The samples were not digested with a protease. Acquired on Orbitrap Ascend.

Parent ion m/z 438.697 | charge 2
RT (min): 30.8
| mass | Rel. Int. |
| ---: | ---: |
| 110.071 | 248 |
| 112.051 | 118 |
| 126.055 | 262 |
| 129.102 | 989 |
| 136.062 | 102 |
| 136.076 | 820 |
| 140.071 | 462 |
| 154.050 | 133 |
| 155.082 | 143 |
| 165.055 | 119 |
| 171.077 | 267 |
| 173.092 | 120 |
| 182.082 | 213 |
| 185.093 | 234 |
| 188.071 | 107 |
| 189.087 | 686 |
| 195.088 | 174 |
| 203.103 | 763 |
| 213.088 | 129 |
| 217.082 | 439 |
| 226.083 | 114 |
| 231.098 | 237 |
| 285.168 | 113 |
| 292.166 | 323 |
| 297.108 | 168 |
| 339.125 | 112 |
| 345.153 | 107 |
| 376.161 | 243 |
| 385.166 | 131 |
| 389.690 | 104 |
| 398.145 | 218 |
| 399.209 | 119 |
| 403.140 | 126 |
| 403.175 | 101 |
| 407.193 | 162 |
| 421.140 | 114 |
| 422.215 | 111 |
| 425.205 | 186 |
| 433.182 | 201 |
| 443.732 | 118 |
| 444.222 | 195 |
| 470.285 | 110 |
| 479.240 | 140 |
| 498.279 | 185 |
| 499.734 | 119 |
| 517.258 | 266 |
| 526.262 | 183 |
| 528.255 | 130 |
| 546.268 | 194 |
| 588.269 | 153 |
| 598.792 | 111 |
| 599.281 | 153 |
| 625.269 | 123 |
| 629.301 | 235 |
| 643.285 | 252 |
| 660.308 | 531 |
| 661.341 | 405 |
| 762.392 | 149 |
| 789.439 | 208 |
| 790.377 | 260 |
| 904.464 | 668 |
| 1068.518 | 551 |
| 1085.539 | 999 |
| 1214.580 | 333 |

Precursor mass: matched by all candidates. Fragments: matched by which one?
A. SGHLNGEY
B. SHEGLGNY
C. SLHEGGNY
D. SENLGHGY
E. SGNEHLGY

Choose D, SENLGHGY. The matched b and y ions number 1 for A, 1 for B, 1 for C, 6 for D and 1 for E.

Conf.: 99%
Interpreted peaks: Imm-Y (136.08), a2 (189.09), y6 (660.31), b2 (217.08), y6-NH3 (643.29), Imm-H (110.07), y3 (376.16), y1 (182.08), y4 (433.18), y5 (546.27), int(NLGH) (422.22)
Probable second peptide in the scan: TEQRNVYKDY (3+, m/z 439.21): b2 (231.10), y2 (297.11), y3 (425.21), y4 (588.27), b5 (629.30), y8 (1085.54), y9 (1214.58)